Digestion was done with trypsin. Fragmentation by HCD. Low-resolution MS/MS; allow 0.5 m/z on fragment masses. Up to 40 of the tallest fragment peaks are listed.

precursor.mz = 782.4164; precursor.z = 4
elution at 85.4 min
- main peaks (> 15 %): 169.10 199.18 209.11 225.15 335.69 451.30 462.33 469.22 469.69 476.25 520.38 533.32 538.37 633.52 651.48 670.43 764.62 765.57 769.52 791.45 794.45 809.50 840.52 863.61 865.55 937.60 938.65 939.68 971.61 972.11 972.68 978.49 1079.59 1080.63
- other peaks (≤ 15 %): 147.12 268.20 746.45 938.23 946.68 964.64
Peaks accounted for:
147.12,y1 +K
462.33,y4 +SLD
533.32,y5 +A
670.43,y6 +H
335.69,y6^2
769.52,y7 +V
840.52,y8 +A
937.60,y9 +P
469.22,y9^2
451.30,b4
538.37,b5 +S
651.48,b6 +L
764.62,b7 +L
863.61,b8 +V
964.64,b9 +T
971.61,b17^2
865.55,b23^3
520.38,b5-H2O
633.52,b6-H2O
746.45,b7-H2O
946.68,b9-H2O
199.18,a2
765.57,b7 13C
Potential peptides: {"LLSHSLLVTLAC[Carbamidomethyl]H[Carbamidomethyl]LPNDFTPAVHASLDK": "60%", "LLSHSLLVTLAC[Carbamidomethyl]HLPND[Carbamidomethyl]FTPAVHASLDK": "15%"}
Measured neutral mass: 3125.636 Da